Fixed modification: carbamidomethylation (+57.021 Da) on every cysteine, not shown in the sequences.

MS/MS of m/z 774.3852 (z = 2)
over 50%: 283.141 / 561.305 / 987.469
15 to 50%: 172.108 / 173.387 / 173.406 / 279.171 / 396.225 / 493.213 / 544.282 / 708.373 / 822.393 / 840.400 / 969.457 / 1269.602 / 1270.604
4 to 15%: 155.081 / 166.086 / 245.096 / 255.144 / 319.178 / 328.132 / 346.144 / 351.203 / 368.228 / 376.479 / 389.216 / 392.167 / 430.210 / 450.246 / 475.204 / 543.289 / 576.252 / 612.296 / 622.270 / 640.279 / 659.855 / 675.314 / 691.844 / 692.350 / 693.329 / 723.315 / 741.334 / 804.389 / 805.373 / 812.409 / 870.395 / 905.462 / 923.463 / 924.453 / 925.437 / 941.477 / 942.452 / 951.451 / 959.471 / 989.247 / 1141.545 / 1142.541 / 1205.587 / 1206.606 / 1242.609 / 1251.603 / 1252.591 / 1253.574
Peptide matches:
- FPM(ox)TFTVFPGQLF, probable
Precursor error: +1.8 ppm
Matched intensity: 72%
Backbone bonds with an ion: 9 of 12
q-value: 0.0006
Protein: Leucine-specific-binding protein (livK, A0A0D8FQH3)
Location: 267-279
Species: Ferrimicrobium acidiphilum
Measured neutral mass: 1546.756 Da
Peptide ends: one end was not made by the enzyme
Fragment assignments:
283.141	internal PGQ
561.305	y5
987.469	b8
1270.604	b11 M+1
840.400	b7
969.457	b8-18
279.171	y2
1269.602	b11
396.225	internal PGQL
708.373	y6
822.393	b7-18
493.213	b4
544.282	y5-17
812.409	a7
959.471	a8
166.086	y1
693.329	internal PM(ox)TFTV
430.210	internal FPGQ
723.315	b6-18
1252.591	b11-17
1251.603	b11-18
245.096	internal PM(ox)
1142.541	b10 M+1
1141.545	b10
328.132	internal PM(ox)T-18
346.144	internal PM(ox)T
741.334	b6
640.279	b5
475.204	b4-18
923.463	b8-64
155.081	internal PG
392.167	b3
622.270	b5-18

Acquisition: The biological source of the sample is Ferrimicrobium acidiphilum DSM 19497. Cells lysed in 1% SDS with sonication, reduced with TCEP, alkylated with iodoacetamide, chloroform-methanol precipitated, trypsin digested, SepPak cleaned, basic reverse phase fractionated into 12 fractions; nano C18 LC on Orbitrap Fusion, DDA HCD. Sample conditions: run type: fraction series; strain: DSM 19497; material: cells; fraction: basic reverse phase fraction 05. Digestion enzyme: trypsin. Note that the data were acquired on Orbitrap Fusion with HCD fragmentation.